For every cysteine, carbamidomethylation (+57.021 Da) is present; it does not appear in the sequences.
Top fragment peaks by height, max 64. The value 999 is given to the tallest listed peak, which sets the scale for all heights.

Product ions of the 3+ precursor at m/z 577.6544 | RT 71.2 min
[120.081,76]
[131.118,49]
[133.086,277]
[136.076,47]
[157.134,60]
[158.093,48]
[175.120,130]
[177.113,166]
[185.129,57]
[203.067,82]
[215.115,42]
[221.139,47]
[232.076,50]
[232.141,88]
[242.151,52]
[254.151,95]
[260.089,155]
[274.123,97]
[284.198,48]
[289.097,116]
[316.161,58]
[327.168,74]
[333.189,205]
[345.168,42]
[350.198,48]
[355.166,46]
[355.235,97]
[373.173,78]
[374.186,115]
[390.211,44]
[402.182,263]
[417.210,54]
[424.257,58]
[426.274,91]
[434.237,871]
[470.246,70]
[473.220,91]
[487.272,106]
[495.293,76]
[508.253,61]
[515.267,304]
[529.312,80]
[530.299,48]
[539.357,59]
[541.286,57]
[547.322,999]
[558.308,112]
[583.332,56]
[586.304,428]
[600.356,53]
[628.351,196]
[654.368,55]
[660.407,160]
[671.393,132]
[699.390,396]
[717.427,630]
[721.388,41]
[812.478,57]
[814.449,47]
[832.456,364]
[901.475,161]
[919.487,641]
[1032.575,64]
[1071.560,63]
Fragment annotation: 157.134: LA-CO internal, 158.093: y1-NH3, 175.120: y1, 185.129: LA internal, 203.067: SD internal, 215.115: y2-NH3, 232.076: CA internal, 232.141: y2, 242.151: AGI internal, 260.089: SDG internal, 274.123: b2, 284.198: GIL internal, 289.097: CAG internal, 316.161: y3-NH3, 333.189: y3, 355.235: AGIL internal, 373.173: ISDG internal, 374.186: a4, 402.182: b4, 417.210: y4-NH3, 434.237: y4, 487.272: a5, 515.267: b5, 529.312: y5-H2O, 530.299: y5-NH3, 547.322: y5, 600.356: a6, 628.351: b6, 660.407: y6, 671.393: a7, 699.390: b7, 717.427: y7, 812.478: b8, 814.449: y8-H2O, 832.456: y8, 901.475: y9-H2O, 919.487: y9, 1032.575: y10, 1071.560: b11
Proposed sequence: ICAGILAISDGLLTTGR, probability 99%
Mods: only the fixed ones | Formula: C74H131N21O24S | Calculated monoisotopic mass: 1729.9397 Da | Precursor error: +1.0 ppm | Intensity explained: 76%

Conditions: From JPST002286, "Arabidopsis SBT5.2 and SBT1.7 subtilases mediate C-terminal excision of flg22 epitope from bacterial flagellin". The sample: organism: Arabidopsis thaliana; strain: Columbia; material: submerged culture medium; genotype: wild type; medium: B5 liquid medium with 1% sucrose; extract: Lys-C/trypsin digest. Proteolysis was carried out with trypsin. Fragmentation was carried out by HCD, with Q Exactive as the instrument.